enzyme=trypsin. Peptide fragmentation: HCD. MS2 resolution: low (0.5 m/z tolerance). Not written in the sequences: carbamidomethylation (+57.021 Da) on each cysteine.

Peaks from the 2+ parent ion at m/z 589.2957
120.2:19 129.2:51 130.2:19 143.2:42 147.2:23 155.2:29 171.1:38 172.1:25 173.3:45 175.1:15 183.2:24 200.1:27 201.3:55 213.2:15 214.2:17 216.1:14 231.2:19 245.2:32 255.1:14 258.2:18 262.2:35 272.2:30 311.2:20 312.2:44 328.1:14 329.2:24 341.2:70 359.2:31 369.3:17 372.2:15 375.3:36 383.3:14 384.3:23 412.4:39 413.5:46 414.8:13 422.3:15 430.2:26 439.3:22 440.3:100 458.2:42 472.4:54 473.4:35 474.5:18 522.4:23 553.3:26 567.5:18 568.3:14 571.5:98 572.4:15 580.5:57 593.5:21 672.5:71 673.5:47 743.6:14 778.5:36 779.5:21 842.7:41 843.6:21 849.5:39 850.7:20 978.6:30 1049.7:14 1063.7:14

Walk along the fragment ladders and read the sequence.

Precursor m/z 589.2957, charge 2+, neutral mass 1176.577 Da.

y ions read from the C-terminal end; the starting point is water plus a proton (19.018):
y1 147.2: +128.2 = K/Q
y2 262.2: +115.0 = D
y3 375.3: +113.1 = L/I
y4 522.4: +147.1 = F
y5 593.5: +71.1 = A
y7 778.5: +185.0 = a gap that fits A + N, or G + K/Q (order open)
y8 849.5: +71.0 = A
y9 978.6: +129.1 = E
y10 1049.7: +71.1 = A
Taking the last y ion from MH+ leaves 127.9 = K/Q

Reading the b ions from the N-terminus, with a proton (1.007) as the start:
b2 200.1: +199.1 = a gap that fits A + K/Q (order open)
b3 329.2: +129.1 = E

Putting the steps together: (K/Q)AEA(185.0 Da)AFLD(K/Q). This is not a full sequence. Any L could be I.

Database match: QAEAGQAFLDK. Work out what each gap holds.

185.0: GQ, 185.080 by calculation
Total: 1176.578 Da calculated, 1176.577 Da from the precursor.

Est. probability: 99%
Annotation: 147.2: y1, 262.2: y2, 375.3: y3, 522.4: y4, 593.5: y5, 778.5: y7, 849.5: y8, 978.6: y9, 1049.7: y10, 200.1: b2, 329.2: b3, 129.2: y1-H2O, 183.2: b2-NH3, 311.2: b3-H2O, 312.2: b3-NH3, 383.3: b4-NH3, 439.3: b5-H2O, 372.2: a4, 580.5: precursor-H2O(2+), 120.2: immonium F, 779.5: y7 isotope, 850.7: y8 isotope